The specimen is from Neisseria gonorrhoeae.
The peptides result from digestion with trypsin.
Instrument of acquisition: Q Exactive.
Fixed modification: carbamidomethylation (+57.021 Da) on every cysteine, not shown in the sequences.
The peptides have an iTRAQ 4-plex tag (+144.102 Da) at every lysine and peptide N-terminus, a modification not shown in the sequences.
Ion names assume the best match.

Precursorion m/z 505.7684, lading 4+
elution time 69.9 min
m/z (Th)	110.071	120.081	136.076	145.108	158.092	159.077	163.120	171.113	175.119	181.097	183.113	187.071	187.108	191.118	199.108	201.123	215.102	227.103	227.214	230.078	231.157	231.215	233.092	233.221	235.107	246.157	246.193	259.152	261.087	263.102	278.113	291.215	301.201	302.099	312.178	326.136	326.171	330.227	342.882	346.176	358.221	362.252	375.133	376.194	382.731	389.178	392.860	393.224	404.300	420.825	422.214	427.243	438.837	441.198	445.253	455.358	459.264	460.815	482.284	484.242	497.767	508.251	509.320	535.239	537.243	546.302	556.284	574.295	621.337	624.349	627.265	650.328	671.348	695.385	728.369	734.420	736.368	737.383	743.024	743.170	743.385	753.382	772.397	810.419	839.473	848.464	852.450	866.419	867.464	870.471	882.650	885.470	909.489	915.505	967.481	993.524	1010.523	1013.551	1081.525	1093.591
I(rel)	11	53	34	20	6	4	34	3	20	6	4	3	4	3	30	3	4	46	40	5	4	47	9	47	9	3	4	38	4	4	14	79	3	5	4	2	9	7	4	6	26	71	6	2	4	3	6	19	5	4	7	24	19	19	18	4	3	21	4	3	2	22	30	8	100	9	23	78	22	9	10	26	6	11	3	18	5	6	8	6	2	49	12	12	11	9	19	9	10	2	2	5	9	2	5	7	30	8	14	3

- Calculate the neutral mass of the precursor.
  Multiplying (m/z − 1.00728) by 4 gives a neutral mass of 2019.044 Da.

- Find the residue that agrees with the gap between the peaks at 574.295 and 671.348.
  The separation is 97.053, consistent with proline (P) at residue mass 97.053.

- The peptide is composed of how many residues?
  It contains 16 residues.

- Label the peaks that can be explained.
  291.215: y1 +K; 362.252: y2 +A; 509.320: y3 +F; 624.349: y4 +D; 695.385: y5 +A; 810.419: y6 +D; 909.489: y7 +V; 259.152: b1 +N; 358.221: b2 +V; 445.253: b3 +S; 574.295: b4 +E; 671.348: b5 +P; 772.397: b6 +T; 427.243: b3-H2O; 556.284: b4-H2O; 867.464: b7-H2O; 231.157: a1; 330.227: a2; 546.302: a4; 1010.523: precursor²⁺; 302.099: internal DAD; 326.171: internal PEV; 441.198: internal PEVD; 627.265: internal PEVDAD; 120.081: immonium F; 145.108: whole tag

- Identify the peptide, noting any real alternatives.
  {"NVSEPTLPEVDADFAK": "99%"}

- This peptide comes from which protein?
  Trigger factor (tig, Q5F915), residues 240 to 255.

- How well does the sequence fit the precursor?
  +2.0 ppm, based on a calculated m/z of 505.7674.

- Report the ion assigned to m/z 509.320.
  m/z: 509.320 | Ion: y3 | Description: the last 3 residues (FAK), charge 1+

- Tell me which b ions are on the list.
  b1, b2, b3, b4, b5 and b6.